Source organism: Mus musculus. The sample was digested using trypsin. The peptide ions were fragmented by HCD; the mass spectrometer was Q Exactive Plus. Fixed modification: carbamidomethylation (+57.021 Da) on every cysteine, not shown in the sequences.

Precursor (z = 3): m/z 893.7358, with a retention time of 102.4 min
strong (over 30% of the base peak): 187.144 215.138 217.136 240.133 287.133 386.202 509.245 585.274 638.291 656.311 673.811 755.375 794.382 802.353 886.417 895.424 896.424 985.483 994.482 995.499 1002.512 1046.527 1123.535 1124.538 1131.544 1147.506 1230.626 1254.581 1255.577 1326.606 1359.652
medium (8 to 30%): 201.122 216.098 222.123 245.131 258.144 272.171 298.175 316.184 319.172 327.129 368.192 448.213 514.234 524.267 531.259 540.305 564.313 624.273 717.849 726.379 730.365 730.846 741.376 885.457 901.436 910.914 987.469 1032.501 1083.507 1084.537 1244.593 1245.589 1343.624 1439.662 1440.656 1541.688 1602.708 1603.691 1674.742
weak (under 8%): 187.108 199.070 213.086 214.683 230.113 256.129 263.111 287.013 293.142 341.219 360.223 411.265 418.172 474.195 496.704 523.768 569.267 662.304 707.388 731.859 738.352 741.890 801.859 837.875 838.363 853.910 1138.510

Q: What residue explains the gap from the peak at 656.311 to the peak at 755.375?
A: The spacing comes out at 99.064. That corresponds to valine (V), residue mass 99.068.

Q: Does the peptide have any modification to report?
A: No modifications to list.

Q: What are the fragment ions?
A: 319.172 = y3+, 448.213 = y4+, 585.274 = y5+, 293.142 = y5++, 656.311 = y6+, 755.375 = y7+, 886.417 = y8+, 985.483 = y9+, 1084.537 = y10+, 1244.593 = y11+, 1602.708 = y15+, 801.859 = y15++, 910.914 = y17++, 1147.506 = y21++, 258.144 = b2+, 386.202 = b3+, 216.098 = y4-NH3++, 638.291 = y6-H2O+, 738.352 = y7-NH3+, 1138.510 = y21-H2O++, 240.133 = b2-H2O+, 368.192 = b3-H2O+, 327.129 = int PDN, 474.195 = int PDNF

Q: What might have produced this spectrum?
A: EKQPDNFFAGGEDCVVMVAHESGR
How sure: 0.99

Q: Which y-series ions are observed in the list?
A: y3, y4, y5, y6, y7, y8, y9, y10, y11, y15, y17 and y21.